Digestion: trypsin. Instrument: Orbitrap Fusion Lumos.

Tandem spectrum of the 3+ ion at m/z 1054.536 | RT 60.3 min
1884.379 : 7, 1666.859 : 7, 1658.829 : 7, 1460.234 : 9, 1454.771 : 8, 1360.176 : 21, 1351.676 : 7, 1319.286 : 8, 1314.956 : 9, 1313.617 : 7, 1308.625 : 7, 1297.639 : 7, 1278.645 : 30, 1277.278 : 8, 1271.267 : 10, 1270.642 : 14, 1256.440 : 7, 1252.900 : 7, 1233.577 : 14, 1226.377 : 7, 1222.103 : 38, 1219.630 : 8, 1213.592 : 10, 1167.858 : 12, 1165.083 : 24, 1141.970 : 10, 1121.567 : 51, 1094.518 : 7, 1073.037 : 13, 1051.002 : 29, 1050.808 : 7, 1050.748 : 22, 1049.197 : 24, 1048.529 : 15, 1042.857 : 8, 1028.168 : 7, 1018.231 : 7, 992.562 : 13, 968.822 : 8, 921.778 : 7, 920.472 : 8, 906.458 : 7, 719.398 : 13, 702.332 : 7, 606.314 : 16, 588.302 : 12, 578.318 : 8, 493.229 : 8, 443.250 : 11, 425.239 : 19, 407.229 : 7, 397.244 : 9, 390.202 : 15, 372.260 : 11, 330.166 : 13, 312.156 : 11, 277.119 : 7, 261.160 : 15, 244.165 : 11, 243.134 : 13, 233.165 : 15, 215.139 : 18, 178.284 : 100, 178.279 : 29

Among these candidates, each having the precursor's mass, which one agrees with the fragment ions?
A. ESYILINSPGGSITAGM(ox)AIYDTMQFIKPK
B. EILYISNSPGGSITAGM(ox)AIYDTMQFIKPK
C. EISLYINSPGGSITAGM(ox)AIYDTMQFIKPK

C (EISLYINSPGGSITAGM(ox)AIYDTMQFIKPK). Count of matched b and y ions: 15 for A, 14 for B and 19 for C.

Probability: 99%
Assigned peaks: 244.165 [y2]; 372.260 [y3]; 992.562 [y8]; 1270.642 [y10]; 1454.771 [y12]; 1658.829 [y14]; 1073.037 [y20++]; 1121.567 [y21++]; 1165.083 [y22++]; 1222.103 [y23++]; 1278.645 [y24++]; 1360.176 [y25++]; 1460.234 [y27++]; 243.134 [b2]; 330.166 [b3]; 443.250 [b4]; 606.314 [b5]; 719.398 [b6]; 920.472 [b8]; 1213.592 [y23-NH3++]; 1351.676 [y25-NH3++]; 312.156 [b3-H2O]; 425.239 [b4-H2O]; 588.302 [b5-H2O]; 215.139 [a2]; 578.318 [a5]; 1048.529 [parent-H2O+++]; 233.165 [int FI-CO]; 261.160 [int FI]; 493.229 [int IYDT]